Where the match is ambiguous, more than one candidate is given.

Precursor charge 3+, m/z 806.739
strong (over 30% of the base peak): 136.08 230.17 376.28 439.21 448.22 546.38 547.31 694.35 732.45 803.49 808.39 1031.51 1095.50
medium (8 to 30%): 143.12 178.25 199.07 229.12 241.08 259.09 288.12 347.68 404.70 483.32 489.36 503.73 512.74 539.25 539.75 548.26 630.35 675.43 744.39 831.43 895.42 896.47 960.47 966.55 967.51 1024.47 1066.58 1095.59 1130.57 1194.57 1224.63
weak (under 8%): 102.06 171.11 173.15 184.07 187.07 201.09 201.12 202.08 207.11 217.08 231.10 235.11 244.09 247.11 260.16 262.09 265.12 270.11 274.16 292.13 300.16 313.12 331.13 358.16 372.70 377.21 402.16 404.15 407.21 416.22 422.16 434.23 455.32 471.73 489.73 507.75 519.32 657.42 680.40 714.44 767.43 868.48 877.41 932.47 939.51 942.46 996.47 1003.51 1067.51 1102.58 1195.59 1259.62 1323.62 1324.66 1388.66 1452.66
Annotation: 102.06 (Imm-E); 136.08 (Imm-Y); 143.12 (int. GL-CO); 171.11 (int. GL); 184.07 (int. NS-H2O); 187.07 (int. GE); 199.07 (int. SE-H2O); 201.09 (int. EA); 201.12 (int. VE-CO); 202.08 (int. NS); 207.11 (int. YA-CO); 217.08 (int. SE); 229.12 (int. VE); 230.17 (whole tag); 231.10 (int. EE-CO); 235.11 (int. YA); 241.08 (int. EE-H2O); 244.09 (int. GEG); 259.09 (int. EE); 262.09 (int. M(ox)N); 270.11 (int. SEA-H2O); 288.12 (int. SEA); 292.13 (int. YAG); 300.16 (int. EAV); 313.12 (int. NSE-H2O); 331.13 (int. NSE); 358.16 (int. VEE); 376.28 (y1); 377.21 (b1); 402.16 (int. NSEA); 404.15 (int. EEY-H2O); 416.22 (b2-H2O); 422.16 (int. EEY); 434.23 (b2); 483.32 (b3-CH4SO); 489.36 (y2); 519.32 (a3); 546.38 (y3); 547.31 (b3); 630.35 (b4-CH4SO); 657.42 (y4-H2O); 675.43 (y4); 694.35 (b4); 714.44 (y5-H2O); 732.45 (y5); 744.39 (b5-CH4SO); 803.49 (y6); 808.39 (b5); 831.43 (b6-CH4SO); 877.41 (b6-H2O); 895.42 (b6); 960.47 (b7-CH4SO); 966.55 (y7); 996.47 (a7); 1024.47 (b7); 1031.51 (b8-CH4SO); 1067.51 (a8); 1095.50 (b8); 1095.59 (y8); 1130.57 (b9-CH4SO); 1194.57 (b9); 1224.63 (y9); 1259.62 (b10-CH4SO); 1323.62 (b10); 1388.66 (b11-CH4SO); 1452.66 (b11)
Hits:
* (tmt)-M(ox)GLM(ox)NSEAVEEYAGEGLK(tmt) [almost certain, 99%]
Modifications: a TMT 6/10/11-plex tag on the N-terminus, oxidation on M1, oxidation on M4 and a TMT 6/10/11-plex tag on K18
Molecular formula: C97[13C]8H170N22[15N]2O36S2
Share of listed intensity explained: 76%
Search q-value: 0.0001
Protein: Carbon monoxide dehydrogenase (Dhaf_2798, B8FXA3)
Position in protein: 505-522

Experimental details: The sample was prepared from Desulfitobacterium hafniense DCB-2. Experimental condition: strain: DCB-2; material: cells; extract: OFF-Gel peptide fraction; fraction: 01. The protease here was trypsin. Fragmentation by HCD; spectra measured on Orbitrap Fusion Lumos.